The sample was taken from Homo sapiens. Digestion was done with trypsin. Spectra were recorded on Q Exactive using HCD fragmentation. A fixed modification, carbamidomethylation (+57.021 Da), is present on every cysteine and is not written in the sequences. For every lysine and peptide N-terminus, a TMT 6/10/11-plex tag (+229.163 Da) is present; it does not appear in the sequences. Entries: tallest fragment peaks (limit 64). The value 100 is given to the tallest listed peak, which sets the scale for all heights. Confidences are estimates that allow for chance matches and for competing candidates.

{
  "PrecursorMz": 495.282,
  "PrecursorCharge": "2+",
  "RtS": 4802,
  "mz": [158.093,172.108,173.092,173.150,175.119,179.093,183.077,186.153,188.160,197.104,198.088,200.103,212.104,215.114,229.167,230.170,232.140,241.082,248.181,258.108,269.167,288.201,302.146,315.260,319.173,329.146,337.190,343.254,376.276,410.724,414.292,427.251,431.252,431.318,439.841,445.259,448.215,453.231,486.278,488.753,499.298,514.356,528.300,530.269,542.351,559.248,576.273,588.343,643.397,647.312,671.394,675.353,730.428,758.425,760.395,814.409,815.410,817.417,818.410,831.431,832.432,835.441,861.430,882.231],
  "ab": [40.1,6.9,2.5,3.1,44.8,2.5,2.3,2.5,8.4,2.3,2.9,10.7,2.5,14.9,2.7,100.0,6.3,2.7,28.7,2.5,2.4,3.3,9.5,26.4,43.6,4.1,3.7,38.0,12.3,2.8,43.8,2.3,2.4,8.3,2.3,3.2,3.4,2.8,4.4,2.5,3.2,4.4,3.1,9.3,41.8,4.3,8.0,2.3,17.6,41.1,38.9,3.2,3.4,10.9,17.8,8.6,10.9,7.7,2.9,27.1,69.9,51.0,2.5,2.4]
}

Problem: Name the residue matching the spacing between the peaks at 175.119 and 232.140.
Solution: A difference of 57.021 is observed; it matches glycine (G), residue mass 57.021.

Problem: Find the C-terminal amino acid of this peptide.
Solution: That is arginine (R).

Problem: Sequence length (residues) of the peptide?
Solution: Its length is 7 residues.

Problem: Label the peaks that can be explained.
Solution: y1 +R = 175.12, y2 +G = 232.14, y3 +S = 319.17, y4 +E = 448.22, y5 +Q = 576.27, y6 +A = 647.31, b1 +L = 343.25, b2 +A = 414.29, b3 +Q = 542.35, b4 +E = 671.39, b5 +S = 758.43, y1-NH3 = 158.09, y2-NH3 = 215.11, y3-NH3 = 302.15, y5-NH3 = 559.25, a1 = 315.26, a3 = 514.36, a4 = 643.40, a5 = 730.43, precursor-H2O++ = 486.28, AQ-CO internal = 172.11, AQ internal = 200.10, QE internal = 258.11, AQE internal = 329.15, tag ion = 230.17

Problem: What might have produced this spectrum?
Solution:
1. LAQESGR [confident, 99%]

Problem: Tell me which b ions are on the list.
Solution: b1, b2, b3, b4 and b5.